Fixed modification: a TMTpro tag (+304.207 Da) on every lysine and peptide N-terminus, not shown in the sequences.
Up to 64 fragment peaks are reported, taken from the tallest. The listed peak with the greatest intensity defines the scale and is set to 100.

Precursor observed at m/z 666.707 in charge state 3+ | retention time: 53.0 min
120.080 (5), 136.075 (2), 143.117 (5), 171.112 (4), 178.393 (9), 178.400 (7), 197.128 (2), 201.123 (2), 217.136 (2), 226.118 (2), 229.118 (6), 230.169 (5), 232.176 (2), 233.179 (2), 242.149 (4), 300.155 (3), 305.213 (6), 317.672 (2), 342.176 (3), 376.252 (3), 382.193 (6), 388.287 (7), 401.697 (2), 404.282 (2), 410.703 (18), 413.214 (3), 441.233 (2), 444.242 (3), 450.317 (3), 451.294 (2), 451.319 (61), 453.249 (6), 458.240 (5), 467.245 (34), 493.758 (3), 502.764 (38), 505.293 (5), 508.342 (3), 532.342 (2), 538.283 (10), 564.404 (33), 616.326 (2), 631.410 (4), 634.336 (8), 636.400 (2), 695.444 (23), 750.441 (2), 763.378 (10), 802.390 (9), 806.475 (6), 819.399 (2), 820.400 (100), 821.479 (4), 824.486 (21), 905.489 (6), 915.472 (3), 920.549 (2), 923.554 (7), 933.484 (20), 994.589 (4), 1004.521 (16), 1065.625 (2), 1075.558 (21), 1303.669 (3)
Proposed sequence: AEEEGIAAVEMLK - very strong, 99%
Chemical formula: C75[13C]14H150N16[15N]4O28S
Calculated mass: 1997.1000 Da
Matched intensity: 66%
Bond coverage: 12 of 12
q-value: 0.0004
Source protein: Dihydrolipoyl dehydrogenase, mitochondrial (LPD1, P09624)
Measured neutral mass: 1997.099 Da
Explained peaks:
m/z 451.319: y1
m/z 564.404: y2
m/z 695.444: y3
m/z 824.486: y4
m/z 923.554: y5
m/z 994.589: y6
m/z 1065.625: y7
m/z 376.252: b1
m/z 505.293: b2
m/z 634.336: b3
m/z 763.378: b4
m/z 820.400: b5
m/z 933.484: b6
m/z 1004.521: b7
m/z 1075.558: b8
m/z 1303.669: b10
m/z 806.475: y4-H2O
m/z 616.326: b3-H2O
m/z 802.390: b5-H2O
m/z 915.472: b6-H2O
m/z 905.489: a6
m/z 143.117: GI-CO internal
m/z 171.112: GI internal
m/z 201.123: VE-CO internal
m/z 229.118: VE internal
m/z 242.149: GIA internal
m/z 300.155: EGI internal
m/z 305.213: whole tag

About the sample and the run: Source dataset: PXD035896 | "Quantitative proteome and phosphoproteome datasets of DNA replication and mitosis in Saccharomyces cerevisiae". Organism(s): Saccharomyces cerevisiae. Sample details: strain: W303; material: cells; genotype: wild type; medium: YEPD (yeast extract, peptone, glucose); method: TMT isobaric labelling. The digesting enzyme was trypsin. Fragmentation = HCD.